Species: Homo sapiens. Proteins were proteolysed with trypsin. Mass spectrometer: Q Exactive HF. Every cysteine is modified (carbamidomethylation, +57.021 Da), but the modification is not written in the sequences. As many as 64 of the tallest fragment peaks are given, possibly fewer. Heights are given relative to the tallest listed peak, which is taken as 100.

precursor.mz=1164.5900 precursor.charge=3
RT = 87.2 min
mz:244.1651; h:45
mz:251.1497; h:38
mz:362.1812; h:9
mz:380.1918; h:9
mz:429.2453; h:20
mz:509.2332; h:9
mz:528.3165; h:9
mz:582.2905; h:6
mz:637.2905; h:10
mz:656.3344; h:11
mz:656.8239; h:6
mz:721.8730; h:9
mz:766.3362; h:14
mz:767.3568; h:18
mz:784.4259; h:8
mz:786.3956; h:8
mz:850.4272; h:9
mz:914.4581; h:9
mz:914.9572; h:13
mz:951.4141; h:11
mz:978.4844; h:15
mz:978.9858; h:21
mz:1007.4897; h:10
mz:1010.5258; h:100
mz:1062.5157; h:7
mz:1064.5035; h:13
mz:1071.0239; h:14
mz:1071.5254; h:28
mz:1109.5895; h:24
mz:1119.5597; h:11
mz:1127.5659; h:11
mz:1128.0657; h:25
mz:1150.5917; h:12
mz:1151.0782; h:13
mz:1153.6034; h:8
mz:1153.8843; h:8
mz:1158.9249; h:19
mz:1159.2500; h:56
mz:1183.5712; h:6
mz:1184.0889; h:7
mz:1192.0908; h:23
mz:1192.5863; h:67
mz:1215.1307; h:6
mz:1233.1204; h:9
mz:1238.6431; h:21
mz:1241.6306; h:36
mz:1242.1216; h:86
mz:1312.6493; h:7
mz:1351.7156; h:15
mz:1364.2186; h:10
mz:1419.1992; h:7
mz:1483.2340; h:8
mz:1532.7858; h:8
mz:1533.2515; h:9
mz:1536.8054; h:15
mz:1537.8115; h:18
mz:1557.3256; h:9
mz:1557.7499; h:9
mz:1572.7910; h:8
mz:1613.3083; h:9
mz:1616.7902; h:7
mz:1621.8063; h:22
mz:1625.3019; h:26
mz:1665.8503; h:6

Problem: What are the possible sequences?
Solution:
#1 HLEEQEGQLKHLEQQQGQLEVPEQQVGQPK	0.99

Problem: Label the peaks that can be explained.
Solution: 1010.5258 (y_9), 1242.1216 (b_21^2+ isotope), 1192.5863 (b_10), 1159.2500 (precursor-NH3^3+ isotope), 244.1651 (y_2), 251.1497 (b_2), 1241.6306 (b_21^2+), 1071.5254 (b_18^2+ isotope), 1128.0657 (b_19^2+ isotope), 1109.5895 (y_10), 1192.0908 (b_20^2+), 978.9858 (b_16^2+ isotope), 1238.6431 (y_11), 429.2453 (y_4), 1158.9249 (precursor-NH3^3+), 1537.8115 (y_14 isotope), 1351.7156 (y_12), 1536.8054 (y_14), 978.4844 (b_16^2+), 1071.0239 (b_18^2+), 766.3362 (b_6), 1064.5035 (b_9), 914.9572 (b_15^2+ isotope), 1150.5917 (y_20^2+), 1127.5659 (b_19^2+), 951.4141 (b_8), 656.3344 (b_11-H2O^2+), 637.2905 (b_5), 1233.1204 (b_21-NH3^2+), 914.4581 (b_15^2+), 528.3165 (y_5), 380.1918 (b_3), 509.2332 (b_4), 362.1812 (b_3-H2O), 721.8730 (b_12^2+), 850.4272 (b_14^2+), 786.3956 (b_13^2+), 784.4259 (y_7), 1483.2340 (y_26-H2O^2+), 1062.5157 (b_18-NH3^2+), 1312.6493 (b_11-NH3), 1183.5712 (b_20-NH3^2+), 582.2905 (PEQQV internal), 656.8239 (b_11-NH3^2+)

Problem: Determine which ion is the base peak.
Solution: The peak at m/z 1010.5258 is assigned to y_9, which represents the last 9 residues (PEQQVGQPK), charge 1+.

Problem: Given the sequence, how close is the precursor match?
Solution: That is an error of +1.2 ppm, since the calculated m/z is 1164.5886.

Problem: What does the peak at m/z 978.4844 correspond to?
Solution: m/z 978.4844 is labelled b_16^2+, which refers to the first 16 residues (HLEEQEGQLKHLEQQQ), charge 2+.

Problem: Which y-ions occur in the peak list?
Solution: y2, y4, y5, y7, y9, y10, y11, y12, y14 and y20.